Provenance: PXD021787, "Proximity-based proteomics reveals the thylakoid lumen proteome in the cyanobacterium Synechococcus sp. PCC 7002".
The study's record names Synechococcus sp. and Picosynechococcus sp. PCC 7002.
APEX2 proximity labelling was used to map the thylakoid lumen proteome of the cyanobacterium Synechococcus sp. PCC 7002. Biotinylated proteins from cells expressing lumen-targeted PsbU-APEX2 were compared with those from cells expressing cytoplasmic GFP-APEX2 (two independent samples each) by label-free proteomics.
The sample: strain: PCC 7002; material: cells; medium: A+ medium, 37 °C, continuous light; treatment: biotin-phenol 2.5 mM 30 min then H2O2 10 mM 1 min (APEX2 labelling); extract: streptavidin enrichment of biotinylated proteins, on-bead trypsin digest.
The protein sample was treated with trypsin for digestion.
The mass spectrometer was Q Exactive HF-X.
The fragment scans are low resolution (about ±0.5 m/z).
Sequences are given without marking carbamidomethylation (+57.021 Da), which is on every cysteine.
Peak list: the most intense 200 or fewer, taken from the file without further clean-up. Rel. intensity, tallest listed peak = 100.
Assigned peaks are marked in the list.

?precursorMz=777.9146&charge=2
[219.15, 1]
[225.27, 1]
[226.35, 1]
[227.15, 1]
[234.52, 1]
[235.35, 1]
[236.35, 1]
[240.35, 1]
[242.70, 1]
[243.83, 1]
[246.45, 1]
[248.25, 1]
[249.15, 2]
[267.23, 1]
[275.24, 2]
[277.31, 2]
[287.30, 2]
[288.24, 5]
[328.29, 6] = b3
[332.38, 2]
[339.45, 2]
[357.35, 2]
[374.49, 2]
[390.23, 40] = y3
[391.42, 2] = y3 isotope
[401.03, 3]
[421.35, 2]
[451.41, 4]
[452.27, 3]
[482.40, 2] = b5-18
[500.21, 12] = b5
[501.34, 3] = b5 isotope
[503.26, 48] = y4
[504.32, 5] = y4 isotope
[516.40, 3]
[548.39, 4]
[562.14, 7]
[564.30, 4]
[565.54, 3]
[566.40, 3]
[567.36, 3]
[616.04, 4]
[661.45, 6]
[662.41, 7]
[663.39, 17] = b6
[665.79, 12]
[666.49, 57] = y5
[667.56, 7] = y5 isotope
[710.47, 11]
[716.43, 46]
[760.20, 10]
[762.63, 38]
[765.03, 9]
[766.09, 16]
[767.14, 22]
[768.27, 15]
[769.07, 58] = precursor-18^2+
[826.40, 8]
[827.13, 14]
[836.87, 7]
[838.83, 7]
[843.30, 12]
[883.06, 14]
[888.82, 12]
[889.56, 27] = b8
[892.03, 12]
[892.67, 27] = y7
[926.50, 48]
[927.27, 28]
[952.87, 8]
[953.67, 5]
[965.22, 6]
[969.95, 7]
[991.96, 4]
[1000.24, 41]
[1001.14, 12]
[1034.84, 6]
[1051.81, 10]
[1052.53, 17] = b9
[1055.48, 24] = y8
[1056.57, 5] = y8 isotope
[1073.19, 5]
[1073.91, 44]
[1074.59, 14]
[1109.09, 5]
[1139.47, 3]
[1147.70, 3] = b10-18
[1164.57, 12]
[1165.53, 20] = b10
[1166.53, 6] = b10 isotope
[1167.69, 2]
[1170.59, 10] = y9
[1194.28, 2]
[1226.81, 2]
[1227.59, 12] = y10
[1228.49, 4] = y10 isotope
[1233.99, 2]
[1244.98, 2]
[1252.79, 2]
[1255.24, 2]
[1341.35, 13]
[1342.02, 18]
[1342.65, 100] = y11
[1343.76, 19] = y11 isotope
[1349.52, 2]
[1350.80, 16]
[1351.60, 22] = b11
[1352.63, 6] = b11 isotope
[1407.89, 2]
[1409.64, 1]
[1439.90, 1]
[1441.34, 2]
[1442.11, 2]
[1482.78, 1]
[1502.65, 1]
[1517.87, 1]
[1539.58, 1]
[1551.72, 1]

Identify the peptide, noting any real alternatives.
IVDGDYILYLWGK
Assignment confidence: 99%